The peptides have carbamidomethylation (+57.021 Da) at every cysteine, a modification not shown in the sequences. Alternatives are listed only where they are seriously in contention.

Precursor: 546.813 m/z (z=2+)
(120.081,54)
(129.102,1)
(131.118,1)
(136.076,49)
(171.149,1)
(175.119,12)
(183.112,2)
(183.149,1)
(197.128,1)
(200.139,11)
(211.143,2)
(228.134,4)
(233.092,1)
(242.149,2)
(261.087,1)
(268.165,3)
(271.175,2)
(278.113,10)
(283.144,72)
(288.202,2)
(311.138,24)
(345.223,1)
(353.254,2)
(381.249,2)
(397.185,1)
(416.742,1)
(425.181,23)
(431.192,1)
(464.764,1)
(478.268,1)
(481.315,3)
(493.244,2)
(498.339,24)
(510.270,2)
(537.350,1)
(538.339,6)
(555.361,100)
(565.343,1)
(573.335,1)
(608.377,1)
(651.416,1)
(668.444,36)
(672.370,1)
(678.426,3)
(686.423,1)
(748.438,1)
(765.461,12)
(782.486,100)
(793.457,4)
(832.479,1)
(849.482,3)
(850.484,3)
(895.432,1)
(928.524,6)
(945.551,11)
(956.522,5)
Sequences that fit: {"FYNIGPLIR": "confident, 99%"}
Modified residues: none; Molecular formula: C53H81N13O12; Backbone bonds with an ion: 7 of 8; Observed mass: 1091.611 Da; Stretches of unproven order: P6-L7
Interpreted peaks:
- y1, 175.12
- y2, 288.20
- y4, 498.34
- y5, 555.36
- y6, 668.44
- y7, 782.49
- y8, 945.55
- b2, 311.14
- b3, 425.18
- y2-NH3, 271.18
- y4-NH3, 481.32
- y5-NH3, 538.34
- y6-NH3, 651.42
- y7-NH3, 765.46
- y8-NH3, 928.52
- y8-NH3^2+, 464.76
- a2, 283.14
- a3, 397.19
- int PL-CO, 183.15
- int NI-CO, 200.14
- int PL, 211.14
- int NI, 228.13
- int IGP, 268.17
- int YN, 278.11
- int IGPL, 381.25
- immonium F, 120.08
- immonium Y, 136.08

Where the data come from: Sampled organism(s): Homo sapiens. These are HCD spectra.